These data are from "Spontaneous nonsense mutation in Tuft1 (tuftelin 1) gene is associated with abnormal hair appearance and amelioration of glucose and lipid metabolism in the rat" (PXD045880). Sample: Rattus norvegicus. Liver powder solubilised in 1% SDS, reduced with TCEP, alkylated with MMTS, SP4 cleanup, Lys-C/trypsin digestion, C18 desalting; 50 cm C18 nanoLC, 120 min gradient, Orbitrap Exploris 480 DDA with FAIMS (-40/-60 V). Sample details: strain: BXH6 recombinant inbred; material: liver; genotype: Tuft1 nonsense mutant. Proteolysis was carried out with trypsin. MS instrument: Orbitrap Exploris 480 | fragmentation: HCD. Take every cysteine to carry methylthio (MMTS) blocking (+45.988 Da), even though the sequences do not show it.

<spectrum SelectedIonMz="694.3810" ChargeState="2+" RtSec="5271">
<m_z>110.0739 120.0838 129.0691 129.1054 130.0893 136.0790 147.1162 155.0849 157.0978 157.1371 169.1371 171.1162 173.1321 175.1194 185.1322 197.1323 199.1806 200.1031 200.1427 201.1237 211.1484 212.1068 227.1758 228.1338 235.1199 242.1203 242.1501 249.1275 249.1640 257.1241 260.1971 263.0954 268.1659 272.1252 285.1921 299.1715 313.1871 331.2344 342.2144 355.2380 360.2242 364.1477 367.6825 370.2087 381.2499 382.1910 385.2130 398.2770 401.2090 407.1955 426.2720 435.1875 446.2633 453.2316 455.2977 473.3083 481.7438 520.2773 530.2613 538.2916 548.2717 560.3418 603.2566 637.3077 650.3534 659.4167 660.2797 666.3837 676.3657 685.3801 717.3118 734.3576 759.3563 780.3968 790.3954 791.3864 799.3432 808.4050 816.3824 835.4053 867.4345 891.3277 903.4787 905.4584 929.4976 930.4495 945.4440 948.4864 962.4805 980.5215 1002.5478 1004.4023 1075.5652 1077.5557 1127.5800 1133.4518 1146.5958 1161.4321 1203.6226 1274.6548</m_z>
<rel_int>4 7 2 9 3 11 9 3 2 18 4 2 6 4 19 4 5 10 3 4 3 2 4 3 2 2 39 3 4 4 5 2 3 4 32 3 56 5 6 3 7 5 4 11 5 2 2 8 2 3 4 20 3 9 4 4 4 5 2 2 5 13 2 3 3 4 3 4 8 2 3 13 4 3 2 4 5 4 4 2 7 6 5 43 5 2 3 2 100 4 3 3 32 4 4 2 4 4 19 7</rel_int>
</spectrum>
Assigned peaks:
360.2242: y3 +NVK
473.3083: y4 +L
560.3418: y5 +S
808.4050: y7 +CV
905.4584: y8 +P
453.2316: y8²⁺
962.4805: y9 +G
481.7438: y9²⁺
1075.5652: y10 +I
1146.5958: y11 +A
1203.6226: y12 +G
1274.6548: y13 +A
242.1501: b3 +IAG
313.1871: b4 +A
426.2720: b5 +I
342.2144: y3-H2O
455.2977: y4-H2O
790.3954: y7-H2O
791.3864: y7-NH3
285.1921: a4
398.2770: a5
200.1031: int AGA
201.1237: int SL
228.1338: int LN
268.1659: int IGP
299.1715: int GAIG
660.2797: int PCVSLN
Top hit: IAGAIGPCVSLNVK, very strong
Mass error: +8.0 ppm; Bonds covered: 10 of 13; Observed mass: 1386.747 Da; Order not shown by the fragments: C8-V9, N12-K14
Probable co-eluting peptide: MMFLSSATAFQR, 2+, precursor 695.34. Ions: y1 175.1194, y7 780.3968, y8 867.4345, y9 980.5215, y10 1127.5800